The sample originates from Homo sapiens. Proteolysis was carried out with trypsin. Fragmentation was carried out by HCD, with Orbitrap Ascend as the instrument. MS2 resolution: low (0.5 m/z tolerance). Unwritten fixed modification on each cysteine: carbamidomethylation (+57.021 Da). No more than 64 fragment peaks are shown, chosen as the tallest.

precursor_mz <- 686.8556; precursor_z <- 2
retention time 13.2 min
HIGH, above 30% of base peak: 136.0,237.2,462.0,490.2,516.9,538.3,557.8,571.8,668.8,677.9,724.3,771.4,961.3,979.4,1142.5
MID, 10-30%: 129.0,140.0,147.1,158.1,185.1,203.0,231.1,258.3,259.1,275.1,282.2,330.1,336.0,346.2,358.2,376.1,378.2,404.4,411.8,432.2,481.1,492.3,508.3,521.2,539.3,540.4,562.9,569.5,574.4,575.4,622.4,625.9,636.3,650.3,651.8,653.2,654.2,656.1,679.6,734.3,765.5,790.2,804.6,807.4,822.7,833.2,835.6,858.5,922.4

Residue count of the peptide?
11 residues in total.

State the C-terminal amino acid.
It is arginine (R).

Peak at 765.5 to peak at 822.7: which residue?
The distance between the peaks is 57.2, which fits the residue mass of glycine (G), 57.0.

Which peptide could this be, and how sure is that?
EEYEGPNK(+8)K(+8)PR(+10), probability 99%

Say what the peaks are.
185.1  y1
282.2  y2
765.5  y6
822.7  y7
411.8  y7^2
557.8  y9^2
622.4  y10^2
231.1  a2
677.9  precursor-H2O^2
136.0  imm Y

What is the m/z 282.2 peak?
The signal at m/z 282.2 corresponds to y2, namely the last 2 residues (PR), charge 1+.